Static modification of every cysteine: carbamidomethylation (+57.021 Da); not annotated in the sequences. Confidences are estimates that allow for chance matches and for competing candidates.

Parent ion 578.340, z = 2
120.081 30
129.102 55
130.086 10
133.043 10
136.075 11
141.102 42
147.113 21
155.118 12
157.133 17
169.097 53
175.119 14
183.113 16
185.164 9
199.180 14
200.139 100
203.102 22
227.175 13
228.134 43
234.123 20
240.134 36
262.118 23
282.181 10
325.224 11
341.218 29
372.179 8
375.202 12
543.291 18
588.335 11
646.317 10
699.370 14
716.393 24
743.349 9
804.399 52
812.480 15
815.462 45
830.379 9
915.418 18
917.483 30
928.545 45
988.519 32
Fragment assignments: 129.102 = y1-H2O, 130.086 = y1-NH3, 147.113 = y1, 200.139 = a2, 228.134 = b2, 341.218 = b3, 588.335 = y5, 699.370 = y6-NH3, 716.393 = y6, 815.462 = y7, 928.545 = y8
Putative peptide: NLLVQQELAK (near certain, 99%)
Molecular formula: C51H90N14O16
Explained intensity: 41%
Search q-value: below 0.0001
Organism: Fervidobacterium pennivorans
Order not shown by the fragments: N1-L2, Q6-A9

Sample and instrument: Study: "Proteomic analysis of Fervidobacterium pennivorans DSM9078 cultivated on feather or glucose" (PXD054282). This one is from Fervidobacterium pennivorans DSM 9078. Digestion of the proteins employed trypsin. Instrument = Orbitrap Exploris 480.